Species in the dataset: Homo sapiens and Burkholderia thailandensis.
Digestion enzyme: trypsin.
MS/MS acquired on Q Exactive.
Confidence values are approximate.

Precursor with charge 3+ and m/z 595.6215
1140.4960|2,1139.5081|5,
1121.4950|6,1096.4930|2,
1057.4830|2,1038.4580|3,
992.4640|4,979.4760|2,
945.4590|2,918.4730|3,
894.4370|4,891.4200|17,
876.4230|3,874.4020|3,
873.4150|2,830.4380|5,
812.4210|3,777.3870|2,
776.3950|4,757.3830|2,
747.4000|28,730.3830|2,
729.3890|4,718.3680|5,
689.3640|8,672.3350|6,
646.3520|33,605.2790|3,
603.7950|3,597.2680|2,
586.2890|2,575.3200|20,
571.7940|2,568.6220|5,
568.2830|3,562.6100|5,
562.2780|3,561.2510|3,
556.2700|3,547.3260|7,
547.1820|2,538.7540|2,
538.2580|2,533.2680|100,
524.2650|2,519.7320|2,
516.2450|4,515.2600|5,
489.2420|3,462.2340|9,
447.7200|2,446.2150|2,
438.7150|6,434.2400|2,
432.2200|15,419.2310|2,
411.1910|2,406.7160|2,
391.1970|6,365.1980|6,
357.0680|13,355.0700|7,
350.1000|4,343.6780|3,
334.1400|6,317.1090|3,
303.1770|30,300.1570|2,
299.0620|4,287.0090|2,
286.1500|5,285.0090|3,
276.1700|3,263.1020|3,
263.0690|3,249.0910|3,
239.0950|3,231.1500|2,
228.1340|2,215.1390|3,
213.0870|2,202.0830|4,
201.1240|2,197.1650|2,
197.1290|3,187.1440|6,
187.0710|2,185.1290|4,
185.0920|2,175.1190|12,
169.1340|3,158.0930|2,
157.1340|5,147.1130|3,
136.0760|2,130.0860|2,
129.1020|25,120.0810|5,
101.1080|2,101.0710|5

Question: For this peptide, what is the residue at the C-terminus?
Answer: Arginine, written R.

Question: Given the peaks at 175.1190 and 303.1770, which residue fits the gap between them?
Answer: The gap comes to 128.0580. The residue that fits is glutamine (Q), residue mass 128.0586.

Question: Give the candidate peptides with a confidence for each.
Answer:
- KFDAINSDM[+15.9949]TITEQR [0.99]

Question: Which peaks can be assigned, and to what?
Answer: 175.1190 y1, 303.1770 y2, 432.2200 y3, 533.2680 y4, 646.3520 y5, 747.4000 y6, 894.4370 y7, 447.7200 y7^2, 1096.4930 y9, 276.1700 b2, 391.1970 b3, 462.2340 b4, 575.3200 b5, 689.3640 b6, 776.3950 b7, 891.4200 b8, 446.2150 b8^2, 1038.4580 b9, 519.7320 b9^2, 1139.5081 b10, 158.0930 y1-NH3, 286.1500 y2-NH3, 515.2600 y4-H2O, 516.2450 y4-NH3, 729.3890 y6-H2O, 365.1980 y6-H2O^2, 830.4380 y7-CH4SO, 876.4230 y7-H2O, 438.7150 y7-H2O^2, 945.4590 y8-CH4SO, 672.3350 b6-NH3, 873.4150 b8-H2O, 874.4020 b8-NH3, 1121.4950 b10-H2O, 561.2510 b10-H2O^2, 101.1080 a1, 434.2400 a4, 547.3260 a5, 157.1340 int. AI-CO, 185.1290 int. AI, 187.0710 int. DA, 187.1440 int. TI-CO, 197.1290 int. TI-H2O, 202.0830 int. NS, 215.1390 int. TI, 228.1340 int. IN, 249.0910 int. M[+15.9949]T, 263.0690 int. DM[+15.9949], 263.1020 int. FD, 300.1570 int. DAI, 317.1090 int. NSD, 334.1400 int. FDA, 350.1000 int. SDM[+15.9949], 101.0710 Q immonium, 120.0810 F immonium

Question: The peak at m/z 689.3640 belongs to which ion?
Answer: The peak at m/z 689.3640 comes from b6, that is, the first 6 residues (KFDAIN), charge 1+.

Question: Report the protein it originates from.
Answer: Lysine-arginine-ornithine-binding periplasmic family protein (C7S16_1465, A0AAW9D596, Burkholderia thailandensis), residues 89 to 103.

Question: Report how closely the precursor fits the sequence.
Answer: Error in ppm: +0.9 (calculated m/z 595.6210).

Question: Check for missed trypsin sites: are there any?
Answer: 1, after K1.